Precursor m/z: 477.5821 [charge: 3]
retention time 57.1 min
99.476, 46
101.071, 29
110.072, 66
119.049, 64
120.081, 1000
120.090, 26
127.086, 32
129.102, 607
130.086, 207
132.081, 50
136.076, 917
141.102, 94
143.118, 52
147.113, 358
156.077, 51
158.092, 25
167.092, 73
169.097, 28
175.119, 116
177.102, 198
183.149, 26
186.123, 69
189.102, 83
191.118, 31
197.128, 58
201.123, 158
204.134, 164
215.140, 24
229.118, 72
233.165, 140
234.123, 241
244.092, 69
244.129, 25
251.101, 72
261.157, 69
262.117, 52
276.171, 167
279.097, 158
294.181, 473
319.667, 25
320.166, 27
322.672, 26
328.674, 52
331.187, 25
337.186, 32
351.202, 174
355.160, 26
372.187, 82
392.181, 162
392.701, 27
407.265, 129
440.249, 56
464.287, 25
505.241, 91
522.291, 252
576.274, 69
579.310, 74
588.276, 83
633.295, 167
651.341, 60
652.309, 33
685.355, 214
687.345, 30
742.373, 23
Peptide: [Carbamidomethyl]-GFKDQIYDIFK - 70%
Neutral mass: 1429.724 Da
Labelled peaks: 101.071 = Q immonium | 120.081 = F immonium | 129.102 = y1-H2O | 130.086 = y1-NH3 | 136.076 = Y immonium | 147.113 = y1 | 201.123 = int(DI-CO) | 204.134 = y3++ | 229.118 = int(DI) | 234.123 = a2 | 244.092 = int(DQ) | 244.129 = int(KD) | 251.101 = int(YD-CO) | 262.117 = b2 | 276.171 = y2-H2O | 279.097 = int(YD) | 294.181 = y2 | 372.187 = int(KDQ) | 392.181 = int(IYD) | 407.265 = y3 | 505.241 = b4 | 522.291 = y4 | 633.295 = b5 | 685.355 = y5

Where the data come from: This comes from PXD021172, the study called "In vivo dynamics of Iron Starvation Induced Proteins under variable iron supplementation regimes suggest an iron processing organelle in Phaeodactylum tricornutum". Species of origin: Phaeodactylum tricornutum. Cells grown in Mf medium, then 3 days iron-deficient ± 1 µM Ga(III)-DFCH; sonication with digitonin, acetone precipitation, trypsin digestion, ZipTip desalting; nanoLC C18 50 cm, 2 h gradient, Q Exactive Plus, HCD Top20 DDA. Sample details: material: cells. Peptides were produced with trypsin as the protease. Analysis was carried out on Q Exactive Plus.